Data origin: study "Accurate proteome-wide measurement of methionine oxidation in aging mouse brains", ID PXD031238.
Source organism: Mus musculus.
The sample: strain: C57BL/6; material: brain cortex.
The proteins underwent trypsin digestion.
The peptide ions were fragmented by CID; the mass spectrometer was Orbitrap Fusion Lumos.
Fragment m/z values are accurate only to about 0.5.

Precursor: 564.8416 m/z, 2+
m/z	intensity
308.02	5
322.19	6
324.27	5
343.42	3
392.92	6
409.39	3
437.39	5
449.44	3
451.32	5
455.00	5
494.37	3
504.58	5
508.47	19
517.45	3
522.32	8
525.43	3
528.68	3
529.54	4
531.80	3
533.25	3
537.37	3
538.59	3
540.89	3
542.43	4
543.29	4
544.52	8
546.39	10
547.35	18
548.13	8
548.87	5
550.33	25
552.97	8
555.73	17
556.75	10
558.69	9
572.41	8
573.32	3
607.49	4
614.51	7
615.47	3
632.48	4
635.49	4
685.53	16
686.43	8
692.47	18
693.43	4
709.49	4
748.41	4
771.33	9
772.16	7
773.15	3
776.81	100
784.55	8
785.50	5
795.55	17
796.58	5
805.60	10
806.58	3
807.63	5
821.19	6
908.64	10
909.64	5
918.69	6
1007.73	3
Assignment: LPILGLAEFR [very strong]
PTMs: none; Elemental formula: C54H89N13O13; Calculated monoisotopic mass: 1127.6703 Da; Precursor mass error: -1.4 ppm; Intensity explained: 24%; Cleavages seen: 8 of 9; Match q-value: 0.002; Protein: Aspartate aminotransferase, cytoplasmic (Got1, P05201); Protein positions: 72-81; Precursor neutral mass: 1127.669 Da; Specificity: one end was not made by the enzyme; Residues the ladder does not order: F9-R10
Peak labels:
- y2, 322.19
- b3, 324.27
- a4, 409.39
- b4, 437.39
- y3, 451.32
- b5, 494.37
- y9(2+), 508.47
- y4, 522.32
- precursor-18(2+), 555.73
- b6, 607.49
- y5, 635.49
- y6, 692.47
- y6 M+1, 693.43
- y7, 805.60
- y7 M+1, 806.58
- b8, 807.63
- y8, 918.69